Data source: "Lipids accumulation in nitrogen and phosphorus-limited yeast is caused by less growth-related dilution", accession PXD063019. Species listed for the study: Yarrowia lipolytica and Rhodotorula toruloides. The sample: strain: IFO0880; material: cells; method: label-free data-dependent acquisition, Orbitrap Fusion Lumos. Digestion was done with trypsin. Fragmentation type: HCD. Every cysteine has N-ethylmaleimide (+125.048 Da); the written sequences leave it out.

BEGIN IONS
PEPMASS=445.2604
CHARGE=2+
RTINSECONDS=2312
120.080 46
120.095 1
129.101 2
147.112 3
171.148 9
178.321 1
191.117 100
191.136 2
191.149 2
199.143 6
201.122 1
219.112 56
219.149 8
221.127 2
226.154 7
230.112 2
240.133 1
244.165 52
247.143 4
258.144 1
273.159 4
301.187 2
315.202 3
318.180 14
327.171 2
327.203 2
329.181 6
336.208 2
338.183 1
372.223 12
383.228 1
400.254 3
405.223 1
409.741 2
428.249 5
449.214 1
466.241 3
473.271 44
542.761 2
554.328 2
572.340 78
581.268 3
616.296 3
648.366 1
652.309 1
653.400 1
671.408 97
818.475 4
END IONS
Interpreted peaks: 147.112 [y1+ +K]; 244.165 [y2+ +P]; 315.202 [y3+ +A]; 372.223 [y4+ +G]; 473.271 [y5+ +T]; 572.340 [y6+ +V]; 671.408 [y7+ +V]; 336.208 [y7++]; 818.475 [y8+ +F]; 409.741 [y8++]; 219.112 [b2+ +AF]; 318.180 [b3+ +V]; 129.101 [y1-H2O+]; 226.154 [y2-H2O+]; 554.328 [y6-H2O+]; 653.400 [y7-H2O+]; 327.203 [y7-H2O++]; 191.117 [a2+]; 171.148 [int. VV-CO]; 199.143 [int. VV]; 201.122 [int. VT]; 219.149 [int. FV-CO]; 230.112 [int. TGA]; 240.133 [int. VTG-H2O]; 247.143 [int. FV]; 258.144 [int. VTG]; 329.181 [int. VTGA]; 120.080 [imm. F]
ID: AFVVTGAPK, 0.99
Mass error: -0.7 ppm
Share of listed intensity explained: 93%
Cleavages seen: 8 of 8
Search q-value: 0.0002
Measured neutral mass: 888.506 Da
Order taken from the database: none